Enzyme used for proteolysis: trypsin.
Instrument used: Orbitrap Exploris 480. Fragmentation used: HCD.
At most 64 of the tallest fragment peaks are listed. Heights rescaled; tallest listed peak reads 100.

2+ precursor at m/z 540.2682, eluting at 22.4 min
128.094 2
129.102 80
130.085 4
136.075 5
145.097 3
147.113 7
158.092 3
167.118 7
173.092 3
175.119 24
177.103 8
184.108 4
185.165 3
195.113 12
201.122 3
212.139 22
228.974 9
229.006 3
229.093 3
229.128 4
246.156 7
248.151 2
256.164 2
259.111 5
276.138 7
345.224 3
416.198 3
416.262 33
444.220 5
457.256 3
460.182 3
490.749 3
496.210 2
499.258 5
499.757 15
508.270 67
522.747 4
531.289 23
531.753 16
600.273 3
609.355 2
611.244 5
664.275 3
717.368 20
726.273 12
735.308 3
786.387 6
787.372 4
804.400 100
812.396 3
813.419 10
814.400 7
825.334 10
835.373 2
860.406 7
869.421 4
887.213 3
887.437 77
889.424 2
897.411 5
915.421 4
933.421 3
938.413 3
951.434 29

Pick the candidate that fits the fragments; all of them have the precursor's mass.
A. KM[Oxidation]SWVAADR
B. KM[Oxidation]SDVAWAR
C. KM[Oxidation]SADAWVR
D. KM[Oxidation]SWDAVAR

D = KM[Oxidation]SWDAVAR.

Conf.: very high, 99%
Assigned peaks:
| m/z | ion |
|---|---|
| 158.092 | y1-NH3 |
| 175.119 | y1 |
| 212.139 | b2-CH4SO |
| 229.128 | y2-NH3 |
| 246.156 | y2 |
| 259.111 | b2-NH3 |
| 276.138 | b2 |
| 345.224 | y3 |
| 416.262 | y4 |
| 460.182 | int(SWDA) |
| 508.270 | precursor-CH4SO++ |
| 531.289 | y5 |
| 531.753 | precursor-NH3++ |
| 664.275 | b5 |
| 717.368 | y6 |
| 735.308 | b6 |
| 786.387 | y7-H2O |
| 787.372 | y7-NH3 |
| 804.400 | y7 |
| 887.437 | y8-CH4SO |
| 933.421 | y8-H2O |
| 951.434 | y8 |